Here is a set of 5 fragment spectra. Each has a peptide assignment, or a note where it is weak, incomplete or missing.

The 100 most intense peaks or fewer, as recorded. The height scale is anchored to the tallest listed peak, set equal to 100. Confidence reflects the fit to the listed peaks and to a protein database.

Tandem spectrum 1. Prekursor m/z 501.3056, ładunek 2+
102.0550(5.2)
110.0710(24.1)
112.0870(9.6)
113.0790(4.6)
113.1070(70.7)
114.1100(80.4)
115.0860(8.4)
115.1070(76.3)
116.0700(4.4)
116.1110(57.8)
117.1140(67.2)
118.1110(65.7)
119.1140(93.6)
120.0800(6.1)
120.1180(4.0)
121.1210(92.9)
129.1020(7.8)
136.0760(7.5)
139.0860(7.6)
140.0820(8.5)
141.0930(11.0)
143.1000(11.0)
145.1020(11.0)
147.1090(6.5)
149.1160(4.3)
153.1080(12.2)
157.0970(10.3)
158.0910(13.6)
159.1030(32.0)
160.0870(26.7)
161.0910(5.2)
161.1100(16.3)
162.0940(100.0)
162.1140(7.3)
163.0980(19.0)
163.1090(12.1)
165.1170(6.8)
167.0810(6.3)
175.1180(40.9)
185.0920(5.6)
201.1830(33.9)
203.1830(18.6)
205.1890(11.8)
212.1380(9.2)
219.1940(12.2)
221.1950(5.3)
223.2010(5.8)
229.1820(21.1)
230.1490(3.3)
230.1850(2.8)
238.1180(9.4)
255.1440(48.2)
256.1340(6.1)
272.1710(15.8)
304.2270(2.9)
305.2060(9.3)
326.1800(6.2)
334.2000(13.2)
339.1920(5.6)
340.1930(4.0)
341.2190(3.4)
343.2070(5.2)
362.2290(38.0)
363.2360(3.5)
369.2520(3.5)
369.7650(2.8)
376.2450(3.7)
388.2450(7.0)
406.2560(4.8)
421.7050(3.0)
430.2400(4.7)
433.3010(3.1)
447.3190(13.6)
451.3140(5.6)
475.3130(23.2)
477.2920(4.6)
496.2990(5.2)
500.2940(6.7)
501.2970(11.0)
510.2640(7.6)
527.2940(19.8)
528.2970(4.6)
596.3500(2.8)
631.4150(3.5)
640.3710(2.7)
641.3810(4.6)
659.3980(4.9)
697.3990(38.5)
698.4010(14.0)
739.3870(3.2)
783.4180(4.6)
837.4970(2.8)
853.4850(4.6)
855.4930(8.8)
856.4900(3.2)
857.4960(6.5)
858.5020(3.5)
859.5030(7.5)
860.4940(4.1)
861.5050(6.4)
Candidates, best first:
#1 (itraq8)-GIPSAPR	0.85
#2 (itraq8)-GLPSAPR	0.05
Modifications: an iTRAQ 8-plex tag on the N-terminus | Elemental formula: C37[13C]7H76N13[15N]O12 | Monoisotopic mass: 1000.5972 Da | Precursor neutral mass: 1000.597 Da | Stretches of unproven order: none
Assigned peaks, assuming the first: 112.0870 is Imm-R-NH3 | 113.1070 is reporter | 114.1100 is reporter | 115.1070 is reporter | 116.1110 is reporter | 117.1140 is reporter | 118.1110 is reporter | 119.1140 is reporter | 120.1180 is reporter | 121.1210 is reporter | 158.0910 is y1-NH3 | 175.1180 is y1 | 255.1440 is y2-NH3 | 272.1710 is y2 | 326.1800 is y3-NH3 | 343.2070 is y3 | 362.2290 is b1 | 363.2360 is b1 isotope | 430.2400 is y4 | 447.3190 is a2 | 475.3130 is b2 | 510.2640 is y5-NH3 | 527.2940 is y5 | 528.2970 is y5 isotope | 640.3710 is y6 | 641.3810 is b4-H2O | 659.3980 is b4

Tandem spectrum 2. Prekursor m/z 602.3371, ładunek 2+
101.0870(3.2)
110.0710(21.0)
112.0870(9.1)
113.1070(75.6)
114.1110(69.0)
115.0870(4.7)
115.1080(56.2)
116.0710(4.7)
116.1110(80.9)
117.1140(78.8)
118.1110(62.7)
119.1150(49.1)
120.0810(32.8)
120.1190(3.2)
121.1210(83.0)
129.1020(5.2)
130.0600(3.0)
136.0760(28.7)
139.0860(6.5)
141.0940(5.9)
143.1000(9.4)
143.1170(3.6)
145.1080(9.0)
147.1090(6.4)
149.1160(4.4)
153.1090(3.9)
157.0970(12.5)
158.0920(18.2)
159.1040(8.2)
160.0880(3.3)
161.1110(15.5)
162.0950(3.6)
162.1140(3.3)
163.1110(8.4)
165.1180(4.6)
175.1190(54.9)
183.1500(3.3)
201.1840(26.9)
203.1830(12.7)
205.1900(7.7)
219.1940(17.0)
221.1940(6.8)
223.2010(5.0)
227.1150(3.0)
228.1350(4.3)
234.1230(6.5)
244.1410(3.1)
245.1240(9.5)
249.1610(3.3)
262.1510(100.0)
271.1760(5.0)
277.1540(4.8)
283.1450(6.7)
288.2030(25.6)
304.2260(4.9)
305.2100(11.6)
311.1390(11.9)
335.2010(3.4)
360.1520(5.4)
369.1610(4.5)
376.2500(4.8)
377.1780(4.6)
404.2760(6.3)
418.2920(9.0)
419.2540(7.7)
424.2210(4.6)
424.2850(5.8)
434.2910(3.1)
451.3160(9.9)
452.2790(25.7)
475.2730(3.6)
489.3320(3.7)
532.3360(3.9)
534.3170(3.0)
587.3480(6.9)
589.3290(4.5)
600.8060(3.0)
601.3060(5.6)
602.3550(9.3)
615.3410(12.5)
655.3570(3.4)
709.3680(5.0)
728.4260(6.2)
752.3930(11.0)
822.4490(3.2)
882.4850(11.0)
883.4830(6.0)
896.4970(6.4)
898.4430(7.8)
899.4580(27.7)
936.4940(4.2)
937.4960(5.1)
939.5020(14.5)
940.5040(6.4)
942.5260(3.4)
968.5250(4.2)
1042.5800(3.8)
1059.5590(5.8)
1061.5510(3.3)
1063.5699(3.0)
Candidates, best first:
#1 (itraq8)-FYLVDSR	0.80
Precursor neutral mass: 1202.660 Da
Assigned peaks: 112.0870 is Imm-R-NH3 | 113.1070 is reporter | 114.1110 is reporter | 115.1080 is reporter | 116.1110 is reporter | 117.1140 is reporter | 118.1110 is reporter | 119.1150 is reporter | 120.1190 is reporter | 121.1210 is reporter | 136.0760 is Imm-Y | 158.0920 is y1-NH3 | 175.1190 is y1 | 244.1410 is y2-H2O | 245.1240 is y2-NH3 | 262.1510 is y2 | 305.2100 is whole tag | 360.1520 is y3-NH3 | 377.1780 is y3 | 424.2850 is a1 | 452.2790 is b1 | 587.3480 is a2 | 589.3290 is y5 | 615.3410 is b2 | 728.4260 is b3 | 752.3930 is y6 | 942.5260 is b5

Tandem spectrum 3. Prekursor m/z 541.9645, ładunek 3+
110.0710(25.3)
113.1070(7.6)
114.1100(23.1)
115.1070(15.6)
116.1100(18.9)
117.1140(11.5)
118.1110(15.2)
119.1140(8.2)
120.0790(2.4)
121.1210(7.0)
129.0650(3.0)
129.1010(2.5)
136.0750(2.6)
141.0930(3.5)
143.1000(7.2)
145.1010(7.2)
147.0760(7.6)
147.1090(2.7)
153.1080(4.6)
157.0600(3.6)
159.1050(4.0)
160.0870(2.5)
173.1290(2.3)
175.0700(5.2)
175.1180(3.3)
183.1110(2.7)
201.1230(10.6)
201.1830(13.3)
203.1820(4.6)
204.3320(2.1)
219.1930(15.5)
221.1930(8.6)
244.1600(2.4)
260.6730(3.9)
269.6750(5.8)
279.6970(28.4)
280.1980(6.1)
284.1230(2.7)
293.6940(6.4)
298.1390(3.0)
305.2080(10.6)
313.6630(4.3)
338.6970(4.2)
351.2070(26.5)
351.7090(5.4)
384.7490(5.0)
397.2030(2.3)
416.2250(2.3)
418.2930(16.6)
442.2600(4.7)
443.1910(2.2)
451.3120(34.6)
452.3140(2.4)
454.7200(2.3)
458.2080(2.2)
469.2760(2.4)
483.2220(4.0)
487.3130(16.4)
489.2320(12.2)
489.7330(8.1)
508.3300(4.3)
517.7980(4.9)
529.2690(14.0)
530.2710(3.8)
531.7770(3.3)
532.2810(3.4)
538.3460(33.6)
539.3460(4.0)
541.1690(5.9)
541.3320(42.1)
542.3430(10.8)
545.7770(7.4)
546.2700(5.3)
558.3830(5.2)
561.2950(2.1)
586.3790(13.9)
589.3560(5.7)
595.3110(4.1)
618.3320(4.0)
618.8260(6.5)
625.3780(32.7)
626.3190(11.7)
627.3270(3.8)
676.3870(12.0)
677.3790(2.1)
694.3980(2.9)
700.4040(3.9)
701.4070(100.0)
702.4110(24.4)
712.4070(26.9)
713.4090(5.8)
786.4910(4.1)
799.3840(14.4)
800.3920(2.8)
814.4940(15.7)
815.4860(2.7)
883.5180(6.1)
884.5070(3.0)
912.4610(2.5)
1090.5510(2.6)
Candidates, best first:
#1 (itraq8)-IS(ph)VDLSSSK(itraq8)	0.99
Modifications: an iTRAQ 8-plex tag on the N-terminus, phosphorylation on S2 and an iTRAQ 8-plex tag on K9 | Elemental formula: C53[13C]14H119N16[15N]2O25P | Monoisotopic mass: 1622.8742 Da | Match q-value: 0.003 | Species: Phaeodactylum tricornutum | Precursor neutral mass: 1622.872 Da | Stretches of unproven order: S2-D4
Assigned peaks: 113.1070 is reporter | 114.1100 is reporter | 115.1070 is reporter | 116.1100 is reporter | 117.1140 is reporter | 118.1110 is reporter | 119.1140 is reporter | 121.1210 is reporter | 147.0760 is internal-SS-CO | 157.0600 is internal-SS-H2O | 175.0700 is internal-SS | 183.1110 is internal-LS-H2O | 201.1230 is internal-LS | 260.6730 is y2-H2O 2+ | 269.6750 is y2 2+ | 305.2080 is whole tag | 418.2930 is b1 | 451.3120 is y1 | 452.3140 is y1 isotope | 487.3130 is b2-H3PO4 | 538.3460 is y2 | 539.3460 is y2 isotope | 586.3790 is b3-H3PO4 | 625.3780 is y3 | 694.3980 is y4-H2O | 701.4070 is b4-H3PO4 | 702.4110 is b4-H3PO4 isotope | 712.4070 is y4 | 713.4090 is y4 isotope | 799.3840 is b4 | 800.3920 is b4 isotope | 814.4940 is b5-H3PO4 | 912.4610 is b5

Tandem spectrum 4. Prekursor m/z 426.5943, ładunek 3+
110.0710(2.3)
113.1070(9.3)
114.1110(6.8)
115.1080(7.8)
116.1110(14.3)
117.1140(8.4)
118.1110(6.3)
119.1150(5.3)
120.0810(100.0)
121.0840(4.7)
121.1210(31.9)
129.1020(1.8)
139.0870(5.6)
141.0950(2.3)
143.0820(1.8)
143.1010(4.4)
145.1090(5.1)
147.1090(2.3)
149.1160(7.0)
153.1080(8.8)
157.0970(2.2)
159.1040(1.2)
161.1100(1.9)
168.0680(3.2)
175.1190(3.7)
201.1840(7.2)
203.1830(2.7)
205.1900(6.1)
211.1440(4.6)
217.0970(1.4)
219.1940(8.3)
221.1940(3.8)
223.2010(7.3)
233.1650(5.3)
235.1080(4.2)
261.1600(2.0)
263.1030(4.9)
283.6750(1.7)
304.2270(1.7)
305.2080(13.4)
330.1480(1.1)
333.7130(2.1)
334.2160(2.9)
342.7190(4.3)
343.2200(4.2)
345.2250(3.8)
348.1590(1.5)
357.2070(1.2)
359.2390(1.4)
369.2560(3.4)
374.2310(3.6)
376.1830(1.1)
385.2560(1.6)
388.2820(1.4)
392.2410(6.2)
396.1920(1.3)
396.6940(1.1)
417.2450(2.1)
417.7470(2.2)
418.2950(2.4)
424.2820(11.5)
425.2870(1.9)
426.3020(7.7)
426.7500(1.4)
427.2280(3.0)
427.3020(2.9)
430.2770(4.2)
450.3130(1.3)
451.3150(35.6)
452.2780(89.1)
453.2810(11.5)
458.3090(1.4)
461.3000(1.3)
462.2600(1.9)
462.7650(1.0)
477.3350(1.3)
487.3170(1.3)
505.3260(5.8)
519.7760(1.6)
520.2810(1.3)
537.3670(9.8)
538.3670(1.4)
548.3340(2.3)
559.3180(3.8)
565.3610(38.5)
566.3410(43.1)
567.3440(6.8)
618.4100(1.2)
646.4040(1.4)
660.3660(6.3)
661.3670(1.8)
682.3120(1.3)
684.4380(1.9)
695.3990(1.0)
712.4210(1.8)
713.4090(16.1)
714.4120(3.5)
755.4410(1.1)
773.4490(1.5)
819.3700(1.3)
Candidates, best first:
#1 (itraq8)-SILTEALAR	0.90
Modifications: an iTRAQ 8-plex tag on the N-terminus | Elemental formula: C49[13C]7H100N15[15N]O17 | Monoisotopic mass: 1276.7658 Da | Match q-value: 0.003 | Species: Phaeodactylum tricornutum | Precursor neutral mass: 1276.761 Da | Stretches of unproven order: L7-A8
Assigned peaks: 113.1070 is reporter | 114.1110 is reporter | 115.1080 is reporter | 116.1110 is reporter | 117.1140 is reporter | 118.1110 is reporter | 119.1150 is reporter | 121.1210 is reporter | 175.1190 is y1 | 359.2390 is y3 | 392.2410 is b1 | 430.2770 is y4 | 477.3350 is a2 | 487.3170 is b2-H2O | 505.3260 is b2 | 559.3180 is y5 | 618.4100 is b3 | 660.3660 is y6 | 661.3670 is y6 isotope | 755.4410 is y7-H2O | 773.4490 is y7

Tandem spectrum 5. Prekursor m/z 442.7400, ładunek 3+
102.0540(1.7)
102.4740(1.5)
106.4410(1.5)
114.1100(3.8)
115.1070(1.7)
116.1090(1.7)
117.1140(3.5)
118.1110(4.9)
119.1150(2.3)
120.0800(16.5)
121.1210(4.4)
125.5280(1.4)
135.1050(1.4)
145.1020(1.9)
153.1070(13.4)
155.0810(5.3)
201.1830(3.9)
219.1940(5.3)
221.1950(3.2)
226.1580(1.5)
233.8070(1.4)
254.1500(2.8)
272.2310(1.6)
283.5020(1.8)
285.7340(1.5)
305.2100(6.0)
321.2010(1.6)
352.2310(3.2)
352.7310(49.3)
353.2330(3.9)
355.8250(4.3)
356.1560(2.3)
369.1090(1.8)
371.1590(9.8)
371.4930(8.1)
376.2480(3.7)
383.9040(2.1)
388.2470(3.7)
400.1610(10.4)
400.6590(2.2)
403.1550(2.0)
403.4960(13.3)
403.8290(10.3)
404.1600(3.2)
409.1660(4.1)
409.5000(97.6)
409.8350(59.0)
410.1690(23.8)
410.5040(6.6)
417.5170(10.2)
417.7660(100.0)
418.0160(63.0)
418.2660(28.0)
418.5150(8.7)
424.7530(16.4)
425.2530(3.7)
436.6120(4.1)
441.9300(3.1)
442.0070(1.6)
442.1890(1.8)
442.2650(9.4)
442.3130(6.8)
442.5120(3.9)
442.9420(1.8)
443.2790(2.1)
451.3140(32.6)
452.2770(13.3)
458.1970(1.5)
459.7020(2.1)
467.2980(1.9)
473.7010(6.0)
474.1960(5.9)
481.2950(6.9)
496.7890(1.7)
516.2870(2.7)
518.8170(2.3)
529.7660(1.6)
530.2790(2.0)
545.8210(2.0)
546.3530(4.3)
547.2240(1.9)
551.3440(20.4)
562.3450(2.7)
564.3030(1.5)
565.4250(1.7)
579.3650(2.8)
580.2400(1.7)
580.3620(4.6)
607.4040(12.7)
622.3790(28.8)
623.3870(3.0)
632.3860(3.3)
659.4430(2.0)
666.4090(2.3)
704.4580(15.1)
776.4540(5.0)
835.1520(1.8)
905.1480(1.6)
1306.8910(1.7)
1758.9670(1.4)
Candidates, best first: unknown
Precursor neutral mass: 1325.198 Da

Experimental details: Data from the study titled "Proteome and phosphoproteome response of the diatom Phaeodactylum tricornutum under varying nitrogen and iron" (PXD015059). The origin of the sample is Phaeodactylum tricornutum. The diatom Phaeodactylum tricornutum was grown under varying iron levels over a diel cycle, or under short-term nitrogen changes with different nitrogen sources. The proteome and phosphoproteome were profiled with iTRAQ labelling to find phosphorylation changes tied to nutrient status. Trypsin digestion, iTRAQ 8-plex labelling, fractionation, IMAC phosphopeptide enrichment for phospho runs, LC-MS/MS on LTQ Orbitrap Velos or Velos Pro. The proteins underwent trypsin digestion. Data acquired on LTQ Orbitrap Velos.